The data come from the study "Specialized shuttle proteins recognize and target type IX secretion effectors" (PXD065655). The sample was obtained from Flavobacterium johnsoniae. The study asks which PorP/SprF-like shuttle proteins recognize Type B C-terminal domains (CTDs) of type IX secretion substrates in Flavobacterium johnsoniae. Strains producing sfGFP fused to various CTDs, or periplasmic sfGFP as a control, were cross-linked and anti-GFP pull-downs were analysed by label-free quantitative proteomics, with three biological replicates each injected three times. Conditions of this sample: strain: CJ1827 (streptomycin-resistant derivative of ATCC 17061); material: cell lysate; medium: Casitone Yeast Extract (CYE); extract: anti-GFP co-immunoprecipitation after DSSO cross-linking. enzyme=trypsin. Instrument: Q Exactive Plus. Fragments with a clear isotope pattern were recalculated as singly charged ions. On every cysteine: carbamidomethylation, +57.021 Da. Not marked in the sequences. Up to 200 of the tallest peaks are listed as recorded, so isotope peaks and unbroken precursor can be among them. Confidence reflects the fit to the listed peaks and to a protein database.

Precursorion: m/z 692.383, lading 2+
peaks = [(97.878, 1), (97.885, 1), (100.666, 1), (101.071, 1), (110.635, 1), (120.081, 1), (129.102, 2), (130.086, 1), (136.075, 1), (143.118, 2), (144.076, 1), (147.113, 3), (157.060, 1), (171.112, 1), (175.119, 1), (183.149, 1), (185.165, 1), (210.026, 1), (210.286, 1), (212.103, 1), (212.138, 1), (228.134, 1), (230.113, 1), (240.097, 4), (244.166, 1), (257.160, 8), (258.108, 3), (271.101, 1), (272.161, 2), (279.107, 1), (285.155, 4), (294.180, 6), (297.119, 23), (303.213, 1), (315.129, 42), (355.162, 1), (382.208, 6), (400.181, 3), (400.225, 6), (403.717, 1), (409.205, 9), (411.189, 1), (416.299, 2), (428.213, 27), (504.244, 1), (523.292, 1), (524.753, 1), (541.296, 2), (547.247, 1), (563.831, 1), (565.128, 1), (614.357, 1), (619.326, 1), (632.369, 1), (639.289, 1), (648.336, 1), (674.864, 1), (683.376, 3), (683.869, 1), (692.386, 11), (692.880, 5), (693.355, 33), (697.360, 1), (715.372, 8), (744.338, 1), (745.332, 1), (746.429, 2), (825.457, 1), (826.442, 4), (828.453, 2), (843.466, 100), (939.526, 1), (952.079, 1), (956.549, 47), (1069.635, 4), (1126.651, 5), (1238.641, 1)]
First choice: [+27.9949]-QTGILPNSELRK (highly likely, 85%)
Formula: C59H102N18O20; Monoisotopic mass: 1382.7518 Da; Explained intensity: 73%; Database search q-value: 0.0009; Protein's organism: Flavobacterium johnsoniae; Neutral mass: 1382.751 Da; Residues the ladder does not order: P6-N7, S8-E9
Annotated peaks:
| m/z | ion |
|---|---|
| 843.466 | y7 |
| 956.549 | y8 |
| 315.129 | b3 |
| 428.213 | b4 |
| 297.119 | b3-18 |
| 692.386 | parent(2+) |
| 1126.651 | y10 |
| 1069.635 | y9 |
| 240.097 | b2-18 |
| 826.442 | y7-17 |
| 683.376 | parent-18(2+) |
| 258.108 | b2 |
| 147.113 | y1 |
| 129.102 | y1-18 |
| 541.296 | b5 |
| 272.161 | int(TGI) |
| 416.299 | y3 |
| 143.118 | int(GI-28) |
| 697.360 | int(PNSELR) |
| 563.831 | y10(2+) |
| 632.369 | y5 |
| 212.103 | int(PN) |
| 130.086 | y1-17 |
| 171.112 | int(GI) |
| 939.526 | y8-17 |
| 411.189 | b4-17 |
| 614.357 | y11(2+) |
| 157.060 | b1 |
| 230.113 | a2 |
| 825.457 | y7-18 |
| 523.292 | b5-18 |
| 619.326 | b11(2+) |
| 101.071 | immonium Q |
| 303.213 | y2 |